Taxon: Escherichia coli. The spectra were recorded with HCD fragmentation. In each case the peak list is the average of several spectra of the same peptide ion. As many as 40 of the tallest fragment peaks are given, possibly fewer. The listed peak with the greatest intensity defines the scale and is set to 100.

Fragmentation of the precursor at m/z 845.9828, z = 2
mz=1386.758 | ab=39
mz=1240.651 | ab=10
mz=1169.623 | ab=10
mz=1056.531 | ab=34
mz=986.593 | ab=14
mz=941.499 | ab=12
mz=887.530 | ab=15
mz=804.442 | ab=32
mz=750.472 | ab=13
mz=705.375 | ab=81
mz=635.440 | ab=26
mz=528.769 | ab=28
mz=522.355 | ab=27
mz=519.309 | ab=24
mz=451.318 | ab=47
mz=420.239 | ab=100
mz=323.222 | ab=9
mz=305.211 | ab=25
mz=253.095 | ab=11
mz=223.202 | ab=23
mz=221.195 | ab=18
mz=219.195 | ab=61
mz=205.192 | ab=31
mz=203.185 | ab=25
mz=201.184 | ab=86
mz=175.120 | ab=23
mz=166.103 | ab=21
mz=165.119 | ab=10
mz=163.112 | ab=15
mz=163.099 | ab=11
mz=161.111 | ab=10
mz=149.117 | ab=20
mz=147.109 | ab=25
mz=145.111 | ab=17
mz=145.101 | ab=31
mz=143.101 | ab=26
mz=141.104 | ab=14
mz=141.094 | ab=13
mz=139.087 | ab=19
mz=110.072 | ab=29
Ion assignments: y1 +K[+304.2054] (451.318) | y2 +A (522.355) | y3 +I (635.440) | y4 +D (750.472) | y5 +H (887.530) | y6 +V (986.593) | b1 +[+304.2054]-D (420.239) | b2 +V (519.309) | b4 +AD (705.375) | b5 +V (804.442) | b6 +H (941.499) | b7 +D (1056.531) | b7++ (528.769) | b8 +I (1169.623) | b9 +A (1240.651) | int. HD (253.095) | H immonium (110.072) | intact tag (305.211)
Sequence: [+304.2054]-DVADVHDIAK[+304.2054] (99%)
Formula: C60[13C]14H123N19[15N]2O23
Matched intensity: 50%
Protein match: Flavodoxin 1 (fldA, P61949)
Organism: Escherichia coli